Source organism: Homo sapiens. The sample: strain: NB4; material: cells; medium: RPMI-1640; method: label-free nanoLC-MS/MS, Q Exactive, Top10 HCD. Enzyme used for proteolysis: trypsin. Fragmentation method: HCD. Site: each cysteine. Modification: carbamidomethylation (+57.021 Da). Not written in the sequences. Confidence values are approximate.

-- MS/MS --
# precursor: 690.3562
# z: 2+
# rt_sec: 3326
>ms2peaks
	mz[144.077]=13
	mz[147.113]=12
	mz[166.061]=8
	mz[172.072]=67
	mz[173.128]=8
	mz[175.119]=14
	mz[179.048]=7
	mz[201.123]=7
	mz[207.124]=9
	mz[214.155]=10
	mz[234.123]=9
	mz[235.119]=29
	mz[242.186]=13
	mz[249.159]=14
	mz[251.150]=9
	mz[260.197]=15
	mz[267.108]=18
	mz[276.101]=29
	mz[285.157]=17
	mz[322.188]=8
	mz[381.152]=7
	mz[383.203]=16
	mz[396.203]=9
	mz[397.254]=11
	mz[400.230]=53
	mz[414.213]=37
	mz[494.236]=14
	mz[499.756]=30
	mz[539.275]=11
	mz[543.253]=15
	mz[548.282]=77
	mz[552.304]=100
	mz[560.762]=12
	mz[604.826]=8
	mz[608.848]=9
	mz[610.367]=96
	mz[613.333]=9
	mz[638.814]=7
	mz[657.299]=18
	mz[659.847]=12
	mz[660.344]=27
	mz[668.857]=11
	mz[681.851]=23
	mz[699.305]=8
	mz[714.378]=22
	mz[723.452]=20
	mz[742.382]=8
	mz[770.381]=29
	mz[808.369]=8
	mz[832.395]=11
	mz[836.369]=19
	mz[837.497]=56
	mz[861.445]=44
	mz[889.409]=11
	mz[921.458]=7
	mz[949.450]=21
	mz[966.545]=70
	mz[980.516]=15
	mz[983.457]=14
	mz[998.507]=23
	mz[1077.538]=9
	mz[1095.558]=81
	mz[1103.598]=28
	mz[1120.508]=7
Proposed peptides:
1. (carb)-QLPHFTSEHIK, probability 0.99
Modifications: carbamylation on the N-terminus
Chemical formula: C62H94N18O18
Monoisotopic mass: 1378.6993 Da
From protein: U5 small nuclear ribonucleoprotein 200 kDa helicase (SNRNP200, O75643)
Measured neutral mass: 1378.698 Da
Order taken from the database: S7-E8
Assigned peaks: 1095.558 (y9) | 548.282 (y9^2) | 172.072 (b1) | 861.445 (y7) | 499.756 (y8^2) | 998.507 (y8) | 714.378 (y6) | 285.157 (b2) | 260.197 (y2) | 983.457 (b8) | 242.186 (y2-H2O) | 144.077 (a1) | 147.113 (y1) | 560.762 (b9^2) | 397.254 (y3) | 539.275 (y9-H2O^2) | 613.333 (y5) | 1077.538 (y9-H2O) | 699.305 (internal PHFTSE) | 604.826 (y10^2) | 1120.508 (b9)